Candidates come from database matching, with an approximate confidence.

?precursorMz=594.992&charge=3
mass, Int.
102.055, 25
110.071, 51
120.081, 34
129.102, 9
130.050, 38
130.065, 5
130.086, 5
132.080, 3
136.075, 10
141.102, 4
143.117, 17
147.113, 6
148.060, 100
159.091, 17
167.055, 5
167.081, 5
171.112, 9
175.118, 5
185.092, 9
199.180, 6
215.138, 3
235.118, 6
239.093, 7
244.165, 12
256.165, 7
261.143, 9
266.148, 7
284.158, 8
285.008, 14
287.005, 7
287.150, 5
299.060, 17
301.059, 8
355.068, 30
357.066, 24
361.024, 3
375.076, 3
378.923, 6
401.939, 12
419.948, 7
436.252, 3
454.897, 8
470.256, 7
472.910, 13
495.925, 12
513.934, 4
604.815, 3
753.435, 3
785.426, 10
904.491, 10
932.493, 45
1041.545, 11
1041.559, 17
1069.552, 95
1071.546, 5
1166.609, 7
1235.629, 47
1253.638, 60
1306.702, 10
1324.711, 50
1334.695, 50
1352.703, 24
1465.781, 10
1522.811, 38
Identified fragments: Imm-E 102.055 | Imm-H 110.071 | Imm-F 120.081 | y1-H2O 130.050 | int(LG-CO) 143.117 | y1 148.060 | int(PS-H2O) 167.081 | int(LG) 171.112 | int(PS) 185.092 | int(HP) 235.118 | y2 261.143 | int(PSV-H2O) 266.148 | int(PSV) 284.158 | b2-NH3 287.150 | b7 785.426 | b8 932.493 | a9 1041.559 | b9 1069.552 | b10 1166.609 | b11-H2O 1235.629 | b11 1253.638 | a12 1324.711 | b12-H2O 1334.695 | b12 1352.703 | b13 1465.781 | b14 1522.811
Best match: FRAPEALFHPSVLGLE, 80%; else FRAPEALFHPSVIGLE, 15%
These differ only by I and L, which have the same mass.

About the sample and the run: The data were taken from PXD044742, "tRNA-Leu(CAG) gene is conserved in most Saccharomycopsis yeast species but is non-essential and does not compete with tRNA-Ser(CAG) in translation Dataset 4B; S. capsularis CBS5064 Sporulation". Taxon: Saccharomycopsis capsularis. The digest was prepared with trypsin. Mass spectrometer: Q Exactive. Charge deconvolution was applied to those fragments whose charge was readable.